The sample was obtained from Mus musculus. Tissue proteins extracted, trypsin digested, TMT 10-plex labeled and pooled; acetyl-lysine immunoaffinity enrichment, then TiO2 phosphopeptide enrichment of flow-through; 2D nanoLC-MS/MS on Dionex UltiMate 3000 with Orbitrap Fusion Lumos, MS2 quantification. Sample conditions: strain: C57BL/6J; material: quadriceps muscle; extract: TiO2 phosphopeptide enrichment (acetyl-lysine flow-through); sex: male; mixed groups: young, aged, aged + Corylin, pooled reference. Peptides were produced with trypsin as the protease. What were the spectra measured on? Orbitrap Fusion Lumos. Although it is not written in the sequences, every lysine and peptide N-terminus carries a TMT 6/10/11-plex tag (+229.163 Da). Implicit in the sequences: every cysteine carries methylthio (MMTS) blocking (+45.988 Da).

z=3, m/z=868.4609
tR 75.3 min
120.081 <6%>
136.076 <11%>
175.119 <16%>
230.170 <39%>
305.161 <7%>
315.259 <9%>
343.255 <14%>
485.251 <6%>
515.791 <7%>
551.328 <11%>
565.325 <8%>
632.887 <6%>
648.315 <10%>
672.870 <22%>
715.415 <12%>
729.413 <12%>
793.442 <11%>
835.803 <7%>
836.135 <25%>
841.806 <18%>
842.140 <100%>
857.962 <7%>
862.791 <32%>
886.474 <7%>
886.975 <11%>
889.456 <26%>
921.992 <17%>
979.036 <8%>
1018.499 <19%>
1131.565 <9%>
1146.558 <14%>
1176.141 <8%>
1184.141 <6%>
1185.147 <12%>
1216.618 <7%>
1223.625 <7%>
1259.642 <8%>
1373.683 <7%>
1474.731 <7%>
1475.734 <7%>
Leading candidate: LSY(ph)KVTNLQEGAIYYFR - 98%
Modifications: phosphorylation on Y3; Molecular formula: C113[13C]8H186N25[15N]2O34P; Calculated monoisotopic mass: 2602.3602 Da; Precursor error: +0.2 ppm; Matched intensity: 60%; Bonds covered: 13 of 16; Source protein: Titin (Ttn, A2ASS6); Organism: Mus musculus; Precursor neutral mass: 2602.361 Da; Order taken from the database: S2-K4, Y15-F16
Ions assigned:
ion	m/z
Imm-F	120.081
Imm-Y	136.076
y1	175.119
whole tag	230.170
y2-NH3	305.161
a1	315.259
b1	343.255
y3	485.251
b4^2	515.791
b5^2	565.325
y4	648.315
b7^2	672.870
b8^2	729.413
b9^2	793.442
parent-H3PO4^3	835.803
b10^2	857.962
parent-NH3^3	862.791
b11^2	886.474
b11^2 isotope	886.975
y7	889.456
b12^2	921.992
y8	1018.499
y9	1146.558
y10	1259.642
y11	1373.683
y12	1474.731
y12 isotope	1475.734